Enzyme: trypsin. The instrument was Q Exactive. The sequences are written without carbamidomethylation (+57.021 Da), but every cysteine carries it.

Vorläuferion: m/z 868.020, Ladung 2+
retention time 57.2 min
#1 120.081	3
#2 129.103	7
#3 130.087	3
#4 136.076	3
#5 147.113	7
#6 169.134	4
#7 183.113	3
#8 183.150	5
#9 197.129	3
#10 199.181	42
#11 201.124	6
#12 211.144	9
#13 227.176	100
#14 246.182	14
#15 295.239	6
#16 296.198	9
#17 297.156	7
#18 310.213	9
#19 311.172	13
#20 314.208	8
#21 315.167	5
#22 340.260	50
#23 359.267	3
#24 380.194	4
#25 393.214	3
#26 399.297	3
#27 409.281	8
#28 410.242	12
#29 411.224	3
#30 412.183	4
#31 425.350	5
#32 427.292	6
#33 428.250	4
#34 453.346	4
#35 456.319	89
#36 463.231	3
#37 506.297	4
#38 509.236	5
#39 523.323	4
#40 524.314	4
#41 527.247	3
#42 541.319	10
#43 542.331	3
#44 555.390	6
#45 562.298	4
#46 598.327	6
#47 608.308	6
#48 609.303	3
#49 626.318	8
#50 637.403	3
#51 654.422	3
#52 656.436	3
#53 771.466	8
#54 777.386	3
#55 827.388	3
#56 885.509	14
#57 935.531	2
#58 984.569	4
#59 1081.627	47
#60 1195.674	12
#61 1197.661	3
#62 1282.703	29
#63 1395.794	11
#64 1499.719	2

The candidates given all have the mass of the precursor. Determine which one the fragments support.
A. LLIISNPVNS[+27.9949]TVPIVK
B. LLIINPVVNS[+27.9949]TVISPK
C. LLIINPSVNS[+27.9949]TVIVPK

A, peptide LLIISNPVNS[+27.9949]TVPIVK. Ion matches (b and y): 18 for A, 6 for B and 12 for C.

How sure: good, 90%
Fragment ions:
mz,ion
129.103,y1-H2O
130.087,y1-NH3
147.113,y1
169.134,internal PV-CO
183.113,internal IS-H2O
183.150,internal PI-CO
197.129,internal PV
199.181,a2
201.124,internal IS
211.144,internal PI
227.176,b2
246.182,y2
296.198,internal IIS-H2O
297.156,internal ISN-H2O
310.213,internal VPI
311.172,internal NPV
314.208,internal IIS
315.167,internal ISN
340.260,b3
359.267,y3
409.281,internal VPIV
425.350,a4
427.292,internal LIIS
428.250,internal IISN
453.346,b4
456.319,y4
527.247,internal PVNS[+27.9949]T
541.319,y10++
555.390,y5
626.318,internal PVNS[+27.9949]TV
637.403,b6-NH3
654.422,b6
656.436,y6
771.466,y7
885.509,y8
984.569,y9
1081.627,y10
1195.674,y11
1282.703,y12
1395.794,y13